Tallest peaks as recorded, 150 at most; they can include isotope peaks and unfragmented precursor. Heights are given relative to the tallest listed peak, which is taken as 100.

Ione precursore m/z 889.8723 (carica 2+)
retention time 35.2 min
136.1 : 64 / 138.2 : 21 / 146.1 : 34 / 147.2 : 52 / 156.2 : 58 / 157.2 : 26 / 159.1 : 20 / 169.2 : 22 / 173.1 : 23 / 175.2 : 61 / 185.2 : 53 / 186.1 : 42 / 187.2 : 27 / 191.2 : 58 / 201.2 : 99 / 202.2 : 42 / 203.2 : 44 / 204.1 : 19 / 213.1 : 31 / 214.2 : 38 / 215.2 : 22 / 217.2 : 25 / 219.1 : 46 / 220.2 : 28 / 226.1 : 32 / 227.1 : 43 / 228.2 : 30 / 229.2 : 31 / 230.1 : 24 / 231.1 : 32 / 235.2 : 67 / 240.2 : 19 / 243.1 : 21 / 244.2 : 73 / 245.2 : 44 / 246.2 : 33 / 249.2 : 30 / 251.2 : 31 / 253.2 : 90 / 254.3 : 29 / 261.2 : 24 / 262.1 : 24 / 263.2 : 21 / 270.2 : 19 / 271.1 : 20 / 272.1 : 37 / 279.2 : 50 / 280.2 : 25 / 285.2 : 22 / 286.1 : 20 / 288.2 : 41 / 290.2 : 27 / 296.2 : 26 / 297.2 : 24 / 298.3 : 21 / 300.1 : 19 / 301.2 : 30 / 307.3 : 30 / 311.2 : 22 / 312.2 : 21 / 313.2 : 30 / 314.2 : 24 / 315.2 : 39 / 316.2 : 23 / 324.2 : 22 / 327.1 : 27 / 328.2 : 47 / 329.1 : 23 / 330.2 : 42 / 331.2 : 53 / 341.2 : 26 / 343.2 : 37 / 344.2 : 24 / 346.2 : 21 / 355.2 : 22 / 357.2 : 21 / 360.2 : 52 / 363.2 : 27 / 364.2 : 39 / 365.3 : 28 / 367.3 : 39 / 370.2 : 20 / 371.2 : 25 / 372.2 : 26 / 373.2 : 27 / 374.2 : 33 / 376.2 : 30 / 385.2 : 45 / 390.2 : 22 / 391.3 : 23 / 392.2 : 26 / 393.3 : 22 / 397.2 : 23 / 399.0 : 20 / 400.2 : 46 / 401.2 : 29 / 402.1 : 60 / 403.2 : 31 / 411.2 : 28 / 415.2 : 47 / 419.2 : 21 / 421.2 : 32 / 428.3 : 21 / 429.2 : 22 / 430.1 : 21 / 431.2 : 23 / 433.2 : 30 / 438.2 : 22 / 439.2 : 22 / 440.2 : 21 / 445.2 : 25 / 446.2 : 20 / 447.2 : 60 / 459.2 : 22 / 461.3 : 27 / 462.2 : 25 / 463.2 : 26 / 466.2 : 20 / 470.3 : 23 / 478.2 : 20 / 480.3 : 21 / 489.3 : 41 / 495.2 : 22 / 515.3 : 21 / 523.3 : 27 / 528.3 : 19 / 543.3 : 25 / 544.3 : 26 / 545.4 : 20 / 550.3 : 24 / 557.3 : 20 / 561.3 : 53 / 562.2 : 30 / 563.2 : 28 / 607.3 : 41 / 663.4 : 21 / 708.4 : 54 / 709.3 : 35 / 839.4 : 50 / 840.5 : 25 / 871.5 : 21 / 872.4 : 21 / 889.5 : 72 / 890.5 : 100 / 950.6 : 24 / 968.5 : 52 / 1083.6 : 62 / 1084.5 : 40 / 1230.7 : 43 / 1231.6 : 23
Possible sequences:
- MSSDQFDEMFNSNVK	0.99
Theoretical neutral mass: 1777.7287 Da
Explained intensity: 17%
Protein match: Eukaryotic translation initiation factor 3 subunit F (LOC413145, A0A7M7TFF6)
Position in protein: 243-257
Fragment ions: 147.2 y1+, 191.2 a2+, 219.1 b2+, 246.2 y2+, 288.2 b3-H2O+, 360.2 y3+, 421.2 b4+, 429.2 y4-H2O+, 447.2 y4+, 543.3 y5-H2O+, 544.3 y5-NH3+, 561.3 y5+, 708.4 y6+, 839.4 y7+, 840.5 y7+ isotope, 968.5 y8+, 1083.6 y9+, 1084.5 y9+ isotope, 1230.7 y10+, 1231.6 y10+ isotope

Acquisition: Species: Apis mellifera. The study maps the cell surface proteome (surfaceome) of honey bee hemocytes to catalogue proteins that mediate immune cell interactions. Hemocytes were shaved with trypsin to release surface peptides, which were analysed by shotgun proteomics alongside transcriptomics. Sample details: material: hemocytes; extract: cell-surface tryptic shaving peptides. Cleaved with trypsin. Peptides were fragmented with HCD and the spectra were recorded on Orbitrap Exploris 240. Expect fragment mass errors of up to 0.5 m/z.